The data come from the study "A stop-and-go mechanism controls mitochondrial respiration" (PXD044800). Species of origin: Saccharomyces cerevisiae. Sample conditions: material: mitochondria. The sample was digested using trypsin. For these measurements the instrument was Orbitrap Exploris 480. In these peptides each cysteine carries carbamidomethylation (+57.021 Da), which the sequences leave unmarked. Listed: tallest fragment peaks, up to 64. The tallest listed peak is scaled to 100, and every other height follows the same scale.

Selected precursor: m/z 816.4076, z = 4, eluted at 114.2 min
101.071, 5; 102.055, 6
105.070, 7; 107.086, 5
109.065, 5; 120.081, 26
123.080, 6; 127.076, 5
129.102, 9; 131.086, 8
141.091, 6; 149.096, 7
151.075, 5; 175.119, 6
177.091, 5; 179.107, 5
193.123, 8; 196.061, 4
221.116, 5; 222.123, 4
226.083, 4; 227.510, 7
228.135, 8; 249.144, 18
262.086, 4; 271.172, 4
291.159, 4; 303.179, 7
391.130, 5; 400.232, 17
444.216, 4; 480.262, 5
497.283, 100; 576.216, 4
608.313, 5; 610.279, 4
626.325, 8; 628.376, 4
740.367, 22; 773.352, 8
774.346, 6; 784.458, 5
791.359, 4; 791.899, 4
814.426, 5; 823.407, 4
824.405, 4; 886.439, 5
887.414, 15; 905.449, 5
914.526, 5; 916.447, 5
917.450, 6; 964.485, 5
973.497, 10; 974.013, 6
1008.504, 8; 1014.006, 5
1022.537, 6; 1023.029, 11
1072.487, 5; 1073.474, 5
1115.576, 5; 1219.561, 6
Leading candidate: EM(ox)KETGVINLEGESKVALVFGQM(ox)NEPPGAR (highly likely, 90%)
Mods: oxidation on M2 and oxidation on M23 | Theoretical neutral mass: 3261.6010 Da | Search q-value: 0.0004 | From protein: ATP synthase subunit beta, mitochondrial (ATP2, P00830) | Protein positions: 233-262 | Organism: Saccharomyces cerevisiae | Residues the ladder does not order: E1-V7, I8-G12, E13-A17, L18-V19, G21-Q22, G28-A29
Peak identities: Q immonium 101.07, a1 102.06, F immonium 120.08, y1 175.12, int. IN 228.14, y5++ 249.14, int. M(ox)N 262.09, y3 303.18, int. M(ox)NE 391.13, y4 400.23, b8-NH3++ 444.22, y5-NH3 480.26, y5 497.28, y6-H2O 608.31, y11++ 610.28, y6 626.33, y7 740.37, b7-H2O 773.35, b7-NH3 774.35, b7 791.36, y8-CH4SO 823.41, b8-H2O 886.44, y8 887.41, b17++ 916.45, b18-NH3++ 964.49, y18++ 973.50, b19-NH3++ 1014.01, b19++ 1022.54, y10 1072.49, b21-H2O++ 1115.58, y11 1219.56